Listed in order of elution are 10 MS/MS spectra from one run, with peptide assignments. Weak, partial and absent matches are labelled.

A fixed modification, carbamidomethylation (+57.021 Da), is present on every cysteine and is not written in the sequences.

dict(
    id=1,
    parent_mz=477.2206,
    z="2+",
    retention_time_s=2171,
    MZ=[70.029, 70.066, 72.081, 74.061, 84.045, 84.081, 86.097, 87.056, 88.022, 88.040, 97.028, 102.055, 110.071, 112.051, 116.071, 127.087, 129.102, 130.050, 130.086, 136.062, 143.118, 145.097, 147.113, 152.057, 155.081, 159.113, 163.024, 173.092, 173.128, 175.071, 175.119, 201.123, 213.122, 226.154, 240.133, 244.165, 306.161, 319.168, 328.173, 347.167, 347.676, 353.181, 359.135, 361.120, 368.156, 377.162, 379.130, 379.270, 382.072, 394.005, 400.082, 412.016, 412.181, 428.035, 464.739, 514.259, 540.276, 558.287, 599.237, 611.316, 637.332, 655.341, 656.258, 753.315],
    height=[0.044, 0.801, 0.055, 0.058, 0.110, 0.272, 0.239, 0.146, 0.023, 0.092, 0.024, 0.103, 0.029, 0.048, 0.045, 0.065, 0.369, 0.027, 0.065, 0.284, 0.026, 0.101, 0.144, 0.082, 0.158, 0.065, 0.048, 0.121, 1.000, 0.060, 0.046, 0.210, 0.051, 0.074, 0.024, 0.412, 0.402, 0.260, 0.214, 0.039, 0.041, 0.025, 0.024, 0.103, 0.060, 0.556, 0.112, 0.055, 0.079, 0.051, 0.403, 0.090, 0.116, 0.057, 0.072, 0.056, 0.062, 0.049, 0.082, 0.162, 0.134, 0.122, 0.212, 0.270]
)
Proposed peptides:
* SLPGSTS(ph)PK	0.50
* SLPGS(ph)TSPK	0.35
* SLPGST(ph)SPK	0.15
The doubt is over which residue is modified.
Source protein: Potassium voltage-gated channel subfamily B member 1 (KCNB1, F7HS63); Measured neutral mass: 952.427 Da
Peak assignments (first sequence):
- y1, 147.11
- y2, 244.17
- y5, 599.24
- y6, 656.26
- y7, 753.32
- y7²⁺, 377.16
- b2, 201.12
- y1-H2O, 129.10
- y1-NH3, 130.09
- y2-H2O, 226.15
- y6-H3PO4, 558.29
- y7-H3PO4, 655.34
- y7-H3PO4²⁺, 328.17
- y7-H2O²⁺, 368.16
- a2, 173.13
- int. PG-CO, 127.09
- int. PG, 155.08
- imm. P, 70.07
- imm. T, 74.06
- imm. K-NH3, 84.08
- imm. L/I, 86.10

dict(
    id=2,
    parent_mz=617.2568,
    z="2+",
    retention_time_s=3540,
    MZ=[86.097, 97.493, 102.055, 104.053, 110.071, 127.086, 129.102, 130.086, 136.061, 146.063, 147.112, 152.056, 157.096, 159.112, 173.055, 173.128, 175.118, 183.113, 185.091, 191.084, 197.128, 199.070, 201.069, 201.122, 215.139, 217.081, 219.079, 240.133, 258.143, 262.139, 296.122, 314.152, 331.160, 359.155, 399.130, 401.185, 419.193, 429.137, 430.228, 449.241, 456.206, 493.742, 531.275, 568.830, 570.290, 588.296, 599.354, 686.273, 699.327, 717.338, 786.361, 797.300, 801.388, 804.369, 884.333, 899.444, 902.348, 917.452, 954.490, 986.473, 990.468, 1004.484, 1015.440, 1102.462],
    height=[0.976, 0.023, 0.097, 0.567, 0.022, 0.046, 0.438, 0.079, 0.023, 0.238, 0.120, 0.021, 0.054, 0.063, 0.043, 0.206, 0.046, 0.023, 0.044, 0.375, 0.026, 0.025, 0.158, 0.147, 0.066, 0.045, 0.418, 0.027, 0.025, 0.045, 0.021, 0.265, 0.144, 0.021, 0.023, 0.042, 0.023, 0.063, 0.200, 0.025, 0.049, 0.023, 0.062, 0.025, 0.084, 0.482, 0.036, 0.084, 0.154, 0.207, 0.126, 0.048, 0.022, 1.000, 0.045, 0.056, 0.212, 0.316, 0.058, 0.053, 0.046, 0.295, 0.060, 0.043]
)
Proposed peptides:
* MSISEGTVS(ph)DK	0.99
Elemental formula: C46H81N12O23PS; Calculated mass: 1232.4996 Da; Mass error: -0.4 ppm; Backbone bonds with an ion: 8 of 10; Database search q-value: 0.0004; Measured neutral mass: 1232.499 Da; Stretches of unproven order: G6-V8
Peak assignments:
- y1, 147.11
- y2, 262.14
- y3, 429.14
- y6, 686.27
- y8, 902.35
- y9, 1015.44
- y10, 1102.46
- b2, 219.08
- b4, 419.19
- y1-H2O, 129.10
- y1-NH3, 130.09
- y3-H3PO4, 331.16
- y4-H3PO4, 430.23
- y5-H3PO4, 531.28
- y6-H3PO4, 588.30
- y7-H3PO4, 717.34
- y7-H2O, 797.30
- y8-H3PO4, 804.37
- y8-H2O, 884.33
- y9-H3PO4, 917.45
- y10-H3PO4, 1004.48
- b2-H2O, 201.07
- b3-H2O, 314.15
- b4-H2O, 401.19
- a2, 191.08
- int. SI-CO, 173.13
- int. SI-H2O, 183.11
- int. SE-H2O, 199.07
- int. SI, 201.12
- int. SE, 217.08
- int. GTV-H2O, 240.13
- int. GTV, 258.14
- imm. L/I, 86.10
- imm. E, 102.06
- imm. M, 104.05

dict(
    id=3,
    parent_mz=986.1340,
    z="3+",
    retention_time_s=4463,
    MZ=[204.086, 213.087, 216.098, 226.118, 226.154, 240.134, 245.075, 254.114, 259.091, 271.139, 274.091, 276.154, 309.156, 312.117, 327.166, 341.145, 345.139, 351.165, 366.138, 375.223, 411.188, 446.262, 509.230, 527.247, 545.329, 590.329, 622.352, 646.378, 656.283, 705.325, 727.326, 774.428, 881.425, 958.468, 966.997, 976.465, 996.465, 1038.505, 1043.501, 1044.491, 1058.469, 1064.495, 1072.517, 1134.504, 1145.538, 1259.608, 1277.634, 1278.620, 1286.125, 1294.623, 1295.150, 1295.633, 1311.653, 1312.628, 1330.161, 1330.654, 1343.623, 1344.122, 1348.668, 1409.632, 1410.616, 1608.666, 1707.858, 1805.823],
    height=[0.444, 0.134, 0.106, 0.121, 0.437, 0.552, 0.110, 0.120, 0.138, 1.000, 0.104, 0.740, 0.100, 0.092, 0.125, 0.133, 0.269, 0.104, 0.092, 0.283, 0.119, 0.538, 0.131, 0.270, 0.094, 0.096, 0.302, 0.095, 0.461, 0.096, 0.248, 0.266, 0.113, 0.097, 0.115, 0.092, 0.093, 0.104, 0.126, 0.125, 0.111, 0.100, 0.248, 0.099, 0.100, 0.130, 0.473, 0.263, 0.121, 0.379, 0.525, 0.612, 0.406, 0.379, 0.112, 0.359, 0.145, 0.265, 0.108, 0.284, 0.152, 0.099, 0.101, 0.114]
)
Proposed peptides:
* AQAPAASAEEPKPVEAPAANS(ph)DQTVAVKE	0.98
Elemental formula: C122H199N34O49P; Calculated mass: 2955.3863 Da; Mass error: -2.1 ppm; Backbone bonds with an ion: 10 of 28; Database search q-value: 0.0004; Measured neutral mass: 2955.380 Da; Stretches of unproven order: A1-A3, P4-A5, A6-K12, P13-A16, P17-D22, K28-E29
Peak assignments:
- y2, 276.15
- y3, 375.22
- y4, 446.26
- y5, 545.33
- y6, 646.38
- y7, 774.43
- y13, 1409.63
- y13²⁺, 705.33
- y17, 1805.82
- y24²⁺, 1259.61
- y26²⁺, 1343.62
- b3, 271.14
- y9-H3PO4, 958.47
- y10-H3PO4, 1072.52
- y13-H3PO4, 1311.65
- y17-H3PO4, 1707.86
- y19-H3PO4²⁺, 967.00
- y25-H2O²⁺, 1286.13
- y26-H3PO4²⁺, 1294.62
- y27-H3PO4²⁺, 1330.16
- b3-NH3, 254.11
- b4-NH3, 351.17
- b14-NH3, 1330.65
- int. PK, 226.15
- int. APA, 240.13
- int. EE, 259.09
- int. PAAS, 327.17
- int. DQT, 345.14
- int. PAASAE, 527.25
- int. PKPVEA, 622.35
- y26²⁺+i, 1344.12

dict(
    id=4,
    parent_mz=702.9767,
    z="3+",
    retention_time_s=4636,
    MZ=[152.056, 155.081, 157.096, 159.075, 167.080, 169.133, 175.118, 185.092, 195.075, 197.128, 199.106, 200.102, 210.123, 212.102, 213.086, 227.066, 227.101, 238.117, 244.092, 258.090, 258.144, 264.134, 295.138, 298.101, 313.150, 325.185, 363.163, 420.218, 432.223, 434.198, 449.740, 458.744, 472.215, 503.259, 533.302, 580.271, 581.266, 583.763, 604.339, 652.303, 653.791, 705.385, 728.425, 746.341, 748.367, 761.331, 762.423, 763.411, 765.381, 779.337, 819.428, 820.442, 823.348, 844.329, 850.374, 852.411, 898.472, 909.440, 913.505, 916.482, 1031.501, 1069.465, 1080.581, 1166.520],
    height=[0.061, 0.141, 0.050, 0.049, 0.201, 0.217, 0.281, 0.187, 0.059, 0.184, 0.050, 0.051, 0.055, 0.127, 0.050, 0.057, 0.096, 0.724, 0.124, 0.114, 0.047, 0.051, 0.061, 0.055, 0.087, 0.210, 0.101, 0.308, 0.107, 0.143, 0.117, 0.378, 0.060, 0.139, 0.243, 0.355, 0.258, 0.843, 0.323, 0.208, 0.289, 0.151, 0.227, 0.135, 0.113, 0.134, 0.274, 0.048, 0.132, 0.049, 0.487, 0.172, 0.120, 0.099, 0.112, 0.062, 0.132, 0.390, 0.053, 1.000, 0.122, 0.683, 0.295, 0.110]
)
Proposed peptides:
* EMSPS(ph)PPAAQDPGGTALSSAR	0.55
* EMS(ph)PSPPAAQDPGGTALSSAR	0.40
The doubt is over which residue is modified.
Measured neutral mass: 2105.908 Da
Peak assignments (first sequence):
- y1, 175.12
- y4, 420.22
- y5, 533.30
- y6, 604.34
- y7, 705.39
- y9, 819.43
- y10, 916.48
- y10²⁺, 458.74
- y11, 1031.50
- y10-H2O, 898.47
- y10-H2O²⁺, 449.74
- b8-H3PO4, 779.34
- b9-H3PO4, 850.37
- int. PGG, 212.10
- int. PGGT, 313.15
- int. PPAAQD, 580.27

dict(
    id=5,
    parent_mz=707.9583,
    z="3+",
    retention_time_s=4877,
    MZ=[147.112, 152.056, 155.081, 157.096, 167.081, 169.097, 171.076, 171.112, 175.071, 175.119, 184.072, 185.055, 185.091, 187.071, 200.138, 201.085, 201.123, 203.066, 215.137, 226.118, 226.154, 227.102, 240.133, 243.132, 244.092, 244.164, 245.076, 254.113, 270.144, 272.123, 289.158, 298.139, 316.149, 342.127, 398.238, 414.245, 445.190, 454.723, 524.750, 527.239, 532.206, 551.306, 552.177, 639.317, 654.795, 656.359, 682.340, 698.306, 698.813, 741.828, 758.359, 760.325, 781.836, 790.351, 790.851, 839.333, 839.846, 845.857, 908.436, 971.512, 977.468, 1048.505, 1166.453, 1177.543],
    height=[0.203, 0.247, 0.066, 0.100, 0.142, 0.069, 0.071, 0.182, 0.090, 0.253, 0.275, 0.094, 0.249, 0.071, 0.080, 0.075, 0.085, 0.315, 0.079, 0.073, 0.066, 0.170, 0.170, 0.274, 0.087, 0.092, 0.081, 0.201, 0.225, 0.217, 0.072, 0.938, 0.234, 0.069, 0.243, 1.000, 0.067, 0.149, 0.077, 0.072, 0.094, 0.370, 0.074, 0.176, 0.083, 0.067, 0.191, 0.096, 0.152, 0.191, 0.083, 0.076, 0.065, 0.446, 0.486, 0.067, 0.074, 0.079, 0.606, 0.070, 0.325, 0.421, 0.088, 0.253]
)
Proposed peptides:
* DSLEPSSMEAS(ph)PEMHPAAR	0.99
Elemental formula: C83H133N24O35PS2; Calculated mass: 2120.8544 Da; Mass error: -0.6 ppm; Backbone bonds with an ion: 8 of 18; Source protein: Brain enriched guanylate kinase associated (BEGAIN, A0A5F8A5D5); Measured neutral mass: 2120.853 Da; Stretches of unproven order: D1-S2, P5-S11, P12-E13, P16-A18
Peak assignments:
- y1, 175.12
- y4, 414.25
- y5, 551.31
- y6, 682.34
- y8, 908.44
- y8²⁺, 454.72
- y15²⁺, 839.33
- b2, 203.07
- b3, 316.15
- b4, 445.19
- y9-H3PO4, 977.47
- y10-H3PO4, 1048.51
- y10-H3PO4²⁺, 524.75
- y11-H3PO4, 1177.54
- y12-H3PO4²⁺, 654.80
- y14-H3PO4²⁺, 741.83
- y15-H3PO4²⁺, 790.35
- b2-H2O, 185.06
- b3-H2O, 298.14
- b7-H2O, 698.31
- a2, 175.07
- int. PS-CO, 157.10
- int. PS-H2O, 167.08
- int. PA, 169.10
- int. PS, 185.09
- int. EA, 201.09
- int. SL, 201.12
- int. LE-CO, 215.14
- int. EP, 227.10
- int. PAA, 240.13
- int. LE, 243.13
- int. PSS-H2O, 254.11
- int. PSS, 272.12
- int. PSSME, 532.21
- y15-H3PO4²⁺+i, 790.85

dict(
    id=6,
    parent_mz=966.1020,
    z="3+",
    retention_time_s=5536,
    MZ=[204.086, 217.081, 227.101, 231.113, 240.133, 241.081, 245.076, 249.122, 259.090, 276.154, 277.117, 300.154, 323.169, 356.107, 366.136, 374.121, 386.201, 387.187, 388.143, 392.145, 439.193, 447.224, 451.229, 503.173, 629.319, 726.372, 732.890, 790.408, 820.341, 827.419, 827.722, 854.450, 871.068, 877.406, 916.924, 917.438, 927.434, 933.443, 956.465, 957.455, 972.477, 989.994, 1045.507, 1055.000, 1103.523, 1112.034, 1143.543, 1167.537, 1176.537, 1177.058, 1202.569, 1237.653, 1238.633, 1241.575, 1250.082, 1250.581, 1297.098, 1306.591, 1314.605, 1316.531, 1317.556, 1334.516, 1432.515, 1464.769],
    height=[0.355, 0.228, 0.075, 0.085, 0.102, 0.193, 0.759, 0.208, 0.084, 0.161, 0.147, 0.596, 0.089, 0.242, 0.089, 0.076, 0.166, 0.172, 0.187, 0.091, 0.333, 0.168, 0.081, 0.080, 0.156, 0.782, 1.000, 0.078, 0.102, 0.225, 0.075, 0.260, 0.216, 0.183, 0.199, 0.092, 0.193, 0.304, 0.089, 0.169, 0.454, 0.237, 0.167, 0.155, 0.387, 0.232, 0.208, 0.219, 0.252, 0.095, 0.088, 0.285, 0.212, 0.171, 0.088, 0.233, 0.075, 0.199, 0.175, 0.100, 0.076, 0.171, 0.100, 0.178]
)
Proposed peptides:
* GIEFEDES(ph)SDKDARPALETPPQQEK	0.50
* GIEFEDESS(ph)DKDARPALETPPQQEK	0.45
The doubt is over which residue is modified.
Source protein: Family with sequence similarity 169 member A (FAM169A, G7MUR4); Measured neutral mass: 2895.284 Da
Peak assignments (first sequence):
- y2, 276.15
- y5, 629.32
- y6, 726.37
- y7, 827.42
- y8, 956.47
- y11, 1237.65
- y13, 1464.77
- y13²⁺, 732.89
- y14²⁺, 790.41
- y15²⁺, 854.45
- y19²⁺, 1103.52
- b3, 300.15
- b4, 447.22
- b7, 820.34
- b12, 1432.52
- y3-H2O, 386.20
- y3-NH3, 387.19
- y18-H3PO4²⁺, 989.99
- y20-H3PO4²⁺, 1112.03
- y21-H3PO4²⁺, 1176.54
- y22-H3PO4²⁺, 1250.08
- y23-H3PO4²⁺, 1314.61
- b12-H3PO4, 1334.52
- prec-H3PO4³⁺, 933.44
- int. ED-CO, 217.08
- int. ED, 245.08
- int. EF-CO, 249.12
- int. EF, 277.12
- int. PPQ, 323.17
- int. EDE-H2O, 356.11
- int. EDE, 374.12
- int. FED, 392.15
- int. PPQQ, 451.23
- y22-H3PO4²⁺+i, 1250.58

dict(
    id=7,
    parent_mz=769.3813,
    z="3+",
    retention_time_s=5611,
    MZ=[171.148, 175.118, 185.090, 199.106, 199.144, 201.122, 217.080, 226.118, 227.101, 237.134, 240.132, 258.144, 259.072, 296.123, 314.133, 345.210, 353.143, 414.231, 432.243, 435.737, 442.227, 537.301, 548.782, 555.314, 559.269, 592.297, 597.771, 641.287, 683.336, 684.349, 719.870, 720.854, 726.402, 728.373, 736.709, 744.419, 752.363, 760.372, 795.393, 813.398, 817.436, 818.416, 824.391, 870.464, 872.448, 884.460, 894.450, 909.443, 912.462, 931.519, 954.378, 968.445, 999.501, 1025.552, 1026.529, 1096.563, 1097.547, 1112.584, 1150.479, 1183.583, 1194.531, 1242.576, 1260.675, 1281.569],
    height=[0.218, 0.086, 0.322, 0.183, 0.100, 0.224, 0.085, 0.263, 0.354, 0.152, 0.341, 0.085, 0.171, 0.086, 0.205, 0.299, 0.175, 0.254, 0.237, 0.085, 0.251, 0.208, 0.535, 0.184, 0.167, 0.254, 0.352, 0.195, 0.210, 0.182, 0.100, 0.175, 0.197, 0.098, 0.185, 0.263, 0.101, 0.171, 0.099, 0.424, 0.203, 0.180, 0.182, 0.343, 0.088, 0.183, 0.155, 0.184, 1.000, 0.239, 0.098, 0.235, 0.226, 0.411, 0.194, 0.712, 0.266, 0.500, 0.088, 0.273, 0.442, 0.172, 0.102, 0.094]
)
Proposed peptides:
* SPEKIEEVLSPEGS(ph)PSKSPTK	0.45
* SPEKIEEVLSPEGSPSKS(ph)PTK	0.25
* SPEKIEEVLSPEGSPS(ph)KSPTK	0.15
The doubt is over which residue is modified.
Measured neutral mass: 2305.122 Da
Peak assignments (first sequence):
- y3, 345.21
- y4, 432.24
- y7, 744.42
- y9, 968.45
- y11, 1194.53
- y11²⁺, 597.77
- y12, 1281.57
- y12²⁺, 641.29
- b2, 185.09
- b3, 314.13
- b4, 442.23
- b5, 555.31
- b6, 684.35
- b7, 813.40
- b8, 912.46
- b9, 1025.55
- b10, 1112.58
- y4-H2O, 414.23
- y7-H2O, 726.40
- y9-H3PO4, 870.46
- y9-H3PO4²⁺, 435.74
- y10-H3PO4, 999.50
- y11-H3PO4, 1096.56
- y11-H3PO4²⁺, 548.78
- y12-H3PO4, 1183.58
- y12-H3PO4²⁺, 592.30
- b3-H2O, 296.12
- b5-H2O, 537.30
- b7-H2O, 795.39
- b8-H2O, 894.45
- prec-H3PO4³⁺, 736.71
- int. PT, 199.11
- int. LS, 201.12
- int. PE, 227.10
- int. EK-H2O, 240.13
- int. EK, 258.14

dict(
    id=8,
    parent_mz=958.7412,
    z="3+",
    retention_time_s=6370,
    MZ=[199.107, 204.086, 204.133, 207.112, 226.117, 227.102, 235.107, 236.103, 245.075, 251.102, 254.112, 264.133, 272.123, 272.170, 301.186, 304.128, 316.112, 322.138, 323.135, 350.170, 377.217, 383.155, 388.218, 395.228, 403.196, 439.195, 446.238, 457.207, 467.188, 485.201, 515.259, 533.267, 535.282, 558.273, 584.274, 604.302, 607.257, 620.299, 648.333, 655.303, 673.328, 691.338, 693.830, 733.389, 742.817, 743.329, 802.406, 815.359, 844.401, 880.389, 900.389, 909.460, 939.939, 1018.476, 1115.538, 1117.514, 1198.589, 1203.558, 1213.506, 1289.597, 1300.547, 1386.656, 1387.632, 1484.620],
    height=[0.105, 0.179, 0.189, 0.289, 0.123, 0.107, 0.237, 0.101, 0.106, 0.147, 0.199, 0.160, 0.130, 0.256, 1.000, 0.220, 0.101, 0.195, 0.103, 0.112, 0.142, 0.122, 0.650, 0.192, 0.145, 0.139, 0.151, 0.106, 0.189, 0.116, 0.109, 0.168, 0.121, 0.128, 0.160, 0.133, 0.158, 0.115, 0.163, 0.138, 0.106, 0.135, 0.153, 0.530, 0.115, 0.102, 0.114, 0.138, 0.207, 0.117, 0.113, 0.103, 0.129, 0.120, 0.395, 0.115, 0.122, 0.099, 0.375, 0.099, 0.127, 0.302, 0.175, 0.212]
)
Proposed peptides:
* AYSYVASSS(ph)PPLSPSSPSES(ph)PTFSPGK	0.55
* AYSYVASS(ph)SPPLSPSSPSES(ph)PTFSPGK	0.15
* AYSYVASSSPPLS(ph)PSSPSES(ph)PTFSPGK	0.15
* AYSYVAS(ph)SSPPLSPSSPSES(ph)PTFSPGK	0.10
The doubt is over which residue is modified.
Measured neutral mass: 2873.202 Da
Peak assignments (first sequence):
- y2, 204.13
- y3, 301.19
- y4, 388.22
- y5, 535.28
- y7, 733.39
- y8, 900.39
- y11, 1213.51
- y11²⁺, 607.26
- y12, 1300.55
- y14, 1484.62
- y14²⁺, 742.82
- y18²⁺, 939.94
- b2, 235.11
- b3, 322.14
- b4, 485.20
- b5, 584.27
- b6, 655.30
- y8-H3PO4, 802.41
- y10-H3PO4, 1018.48
- y11-H3PO4, 1115.54
- y11-H3PO4²⁺, 558.27
- y13-H3PO4, 1289.60
- y14-H3PO4, 1386.66
- y14-H3PO4²⁺, 693.83
- b3-H2O, 304.13
- b4-H2O, 467.19
- a2, 207.11
- a4, 457.21
- int. PT, 199.11
- int. YS, 251.10
- int. SPS-H2O, 254.11
- int. SPS, 272.12
- int. SYV, 350.17
- int. PPLS, 395.23

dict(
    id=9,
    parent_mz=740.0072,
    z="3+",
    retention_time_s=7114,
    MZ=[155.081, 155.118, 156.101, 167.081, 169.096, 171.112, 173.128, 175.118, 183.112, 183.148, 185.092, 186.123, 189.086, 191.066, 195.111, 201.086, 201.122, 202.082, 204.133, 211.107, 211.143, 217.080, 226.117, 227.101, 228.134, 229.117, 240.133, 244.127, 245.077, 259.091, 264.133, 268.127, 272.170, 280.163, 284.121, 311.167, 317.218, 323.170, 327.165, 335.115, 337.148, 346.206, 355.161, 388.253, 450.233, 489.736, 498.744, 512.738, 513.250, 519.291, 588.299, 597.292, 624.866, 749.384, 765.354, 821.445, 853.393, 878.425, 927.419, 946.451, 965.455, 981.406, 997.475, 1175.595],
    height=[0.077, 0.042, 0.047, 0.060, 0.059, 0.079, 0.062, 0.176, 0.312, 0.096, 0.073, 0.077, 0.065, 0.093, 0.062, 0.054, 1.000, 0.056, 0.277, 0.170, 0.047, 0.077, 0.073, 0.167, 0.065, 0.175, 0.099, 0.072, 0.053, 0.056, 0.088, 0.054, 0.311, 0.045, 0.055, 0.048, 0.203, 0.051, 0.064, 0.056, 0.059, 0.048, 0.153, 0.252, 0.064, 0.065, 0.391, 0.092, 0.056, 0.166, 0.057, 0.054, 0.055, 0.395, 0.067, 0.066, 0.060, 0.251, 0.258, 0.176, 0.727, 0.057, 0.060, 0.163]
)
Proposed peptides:
* EVGSLKDM(ox)S(ph)PLSETEMALGK	0.70
* EVGS(ph)LKDM(ox)SPLSETEMALGK	0.15
The doubt is over which residue is modified.
Measured neutral mass: 2217.000 Da
Peak assignments (first sequence):
- y2, 204.13
- y3, 317.22
- y4, 388.25
- y5, 519.29
- y7, 749.38
- y8, 878.43
- y9, 965.46
- y11, 1175.60
- y11²⁺, 588.30
- b2, 229.12
- y2-H2O, 186.12
- y18-H3PO4²⁺, 946.45
- b2-H2O, 211.11
- b3-H2O, 268.13
- b4-H2O, 355.16
- a2, 201.12
- int. LG, 171.11
- int. PL-CO, 183.15
- int. SE-CO, 189.09
- int. PL, 211.14
- int. SE, 217.08
- int. KD, 244.13

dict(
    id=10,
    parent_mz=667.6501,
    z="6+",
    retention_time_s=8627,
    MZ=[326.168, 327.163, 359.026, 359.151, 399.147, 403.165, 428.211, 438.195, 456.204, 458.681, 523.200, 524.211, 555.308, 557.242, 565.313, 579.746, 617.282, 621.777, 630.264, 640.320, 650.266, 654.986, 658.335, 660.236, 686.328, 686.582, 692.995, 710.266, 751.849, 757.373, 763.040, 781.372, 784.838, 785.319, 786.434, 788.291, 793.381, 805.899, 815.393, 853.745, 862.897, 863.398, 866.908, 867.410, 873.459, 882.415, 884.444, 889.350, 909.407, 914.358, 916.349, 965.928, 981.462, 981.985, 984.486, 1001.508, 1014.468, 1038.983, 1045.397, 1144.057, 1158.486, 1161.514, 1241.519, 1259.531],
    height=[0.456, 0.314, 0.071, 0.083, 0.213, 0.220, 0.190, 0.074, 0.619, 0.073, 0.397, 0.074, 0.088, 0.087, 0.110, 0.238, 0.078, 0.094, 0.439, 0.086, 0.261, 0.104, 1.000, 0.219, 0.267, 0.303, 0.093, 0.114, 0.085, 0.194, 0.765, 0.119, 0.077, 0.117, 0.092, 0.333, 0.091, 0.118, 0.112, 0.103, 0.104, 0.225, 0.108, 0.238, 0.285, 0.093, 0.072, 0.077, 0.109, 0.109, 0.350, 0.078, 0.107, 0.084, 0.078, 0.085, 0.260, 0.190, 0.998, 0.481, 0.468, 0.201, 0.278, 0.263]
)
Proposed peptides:
* MEFHDQQELTPSAAEPLDTKEEESEKQSKPGEDLK	0.90
Elemental formula: C169H266N44O66S; Calculated mass: 3999.8532 Da; Mass error: +0.9 ppm; Backbone bonds with an ion: 16 of 34; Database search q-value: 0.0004; Measured neutral mass: 3999.857 Da; Stretches of unproven order: M1-D5, S12-E15, P16-L17, T19-K20, E21-E25, P30-K35
Peak assignments:
- y6, 658.34
- y7, 786.43
- y8, 873.46
- y9, 1001.51
- y10²⁺, 565.31
- y15²⁺, 866.91
- y17²⁺, 981.46
- y18²⁺, 1038.98
- y18³⁺, 693.00
- y20²⁺, 1144.06
- y20³⁺, 763.04
- y24³⁺, 882.42
- b5, 660.24
- b6, 788.29
- b7, 916.35
- b7²⁺, 458.68
- b8, 1045.40
- b8²⁺, 523.20
- b9, 1158.49
- b9²⁺, 579.75
- b10, 1259.53
- b10²⁺, 630.26
- y6-H2O, 640.32
- y9-NH3, 984.49
- y14-H2O²⁺, 793.38
- b10-H2O, 1241.52
- b14-NH3²⁺, 784.84
- int. PLD, 326.17
- int. PSAA, 327.16
- int. SAAE, 359.15
- int. PGED, 399.15
- int. PSAAE, 456.20
- int. PLDTK, 555.31

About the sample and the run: Organisms in this study: Macaca mulatta and Rattus norvegicus. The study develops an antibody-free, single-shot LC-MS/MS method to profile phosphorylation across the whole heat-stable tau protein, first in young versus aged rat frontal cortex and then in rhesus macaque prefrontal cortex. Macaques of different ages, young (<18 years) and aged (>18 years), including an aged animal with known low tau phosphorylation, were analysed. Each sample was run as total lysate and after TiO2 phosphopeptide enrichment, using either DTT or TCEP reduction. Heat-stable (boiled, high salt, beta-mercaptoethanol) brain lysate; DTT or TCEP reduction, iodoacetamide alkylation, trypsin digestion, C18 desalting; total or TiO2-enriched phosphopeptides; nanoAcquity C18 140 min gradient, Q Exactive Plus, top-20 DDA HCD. Experimental condition: material: dorsolateral prefrontal cortex; time: 19.5 years of age; age group: aged, low tau phosphorylation; extract: heat-stable fraction, TiO2 phosphopeptide enrichment. Enzyme used for proteolysis: trypsin.